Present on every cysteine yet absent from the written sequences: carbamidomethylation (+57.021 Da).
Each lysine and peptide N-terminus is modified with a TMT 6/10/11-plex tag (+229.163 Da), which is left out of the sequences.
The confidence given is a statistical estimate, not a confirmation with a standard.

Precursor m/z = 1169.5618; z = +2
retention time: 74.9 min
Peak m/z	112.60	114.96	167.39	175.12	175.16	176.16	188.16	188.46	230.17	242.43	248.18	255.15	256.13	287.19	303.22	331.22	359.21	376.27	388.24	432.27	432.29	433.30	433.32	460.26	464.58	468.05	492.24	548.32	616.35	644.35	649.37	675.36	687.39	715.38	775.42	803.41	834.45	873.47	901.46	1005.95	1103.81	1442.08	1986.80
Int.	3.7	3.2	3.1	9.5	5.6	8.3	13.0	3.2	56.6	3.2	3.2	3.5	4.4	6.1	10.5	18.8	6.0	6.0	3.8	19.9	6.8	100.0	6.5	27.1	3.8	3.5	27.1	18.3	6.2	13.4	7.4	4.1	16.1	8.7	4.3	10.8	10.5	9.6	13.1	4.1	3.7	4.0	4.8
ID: TEPSAWSQDTGDANTN[Deamidated]GK
Probability correct: 99%
Precursor error: -1.5 ppm
Bonds covered: 10 of 17
Species: Homo sapiens
Order not fixed by the main ion series: P3-S4, S7-D12, A13-N14
Fragment ions: 376.27 [y1], 433.30 [y2], 548.32 [y3], 649.37 [y4], 834.45 [y6], 331.22 [b1], 460.26 [b2], 644.35 [b4], 715.38 [b5], 901.46 [b6], 303.22 [a1], 432.27 [a2], 616.35 [a4], 687.39 [a5], 873.47 [a6], 256.13 [internal PSA], 230.17 [intact tag]

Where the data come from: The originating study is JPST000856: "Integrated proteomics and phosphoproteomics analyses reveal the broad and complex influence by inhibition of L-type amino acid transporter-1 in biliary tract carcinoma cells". Sample species: Homo sapiens. Sample conditions: strain: KKU-213; material: biliary tract cancer cells; extract: whole proteome. Protein cleavage by trypsin. Spectra from Q Exactive.